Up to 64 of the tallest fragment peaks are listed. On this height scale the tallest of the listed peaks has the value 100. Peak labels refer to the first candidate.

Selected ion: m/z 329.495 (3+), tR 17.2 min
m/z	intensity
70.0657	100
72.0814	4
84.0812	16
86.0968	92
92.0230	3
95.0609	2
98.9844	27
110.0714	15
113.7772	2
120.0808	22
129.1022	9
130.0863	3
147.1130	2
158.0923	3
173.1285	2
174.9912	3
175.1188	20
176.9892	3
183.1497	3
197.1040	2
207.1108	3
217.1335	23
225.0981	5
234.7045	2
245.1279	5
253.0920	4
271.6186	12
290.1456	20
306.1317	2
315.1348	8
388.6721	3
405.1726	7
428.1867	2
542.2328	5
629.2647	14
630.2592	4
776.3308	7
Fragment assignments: 175.1188 (y1 +R), 290.1456 (y2 +D), 405.1726 (y3 +D), 542.2328 (y4 +H), 271.6186 (y4^2+), 629.2647 (y5 +S), 315.1348 (y5^2+), 776.3308 (y6 +F), 388.6721 (y6^2+), 158.0923 (y1-NH3), 306.1317 (y5-H2O^2+), 428.1867 (y7-H2O^2+), 183.1497 (a2), 197.1040 (internal SH-CO), 217.1335 (internal PF-CO), 225.0981 (internal SH), 245.1279 (internal PF), 253.0920 (internal HD), 70.0657 (imm. P), 86.0968 (imm. L/I), 110.0714 (imm. H), 120.0808 (imm. F)
Candidate peptides:
1. LPFSHDDR (high, 99%)
Chemical formula: C43H63N13O14
Theoretical neutral mass: 985.4617 Da
Matched intensity: 81%
Backbone bonds with an ion: 6 of 7
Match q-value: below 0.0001
Species: Diaphorina citri
Observed mass: 985.463 Da
Order taken from the database: L1-P2

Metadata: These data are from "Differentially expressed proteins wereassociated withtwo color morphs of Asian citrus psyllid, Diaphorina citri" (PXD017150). The sample was obtained from Diaphorina citri. Proteins were proteolysed with trypsin. What were the spectra measured on? Q Exactive.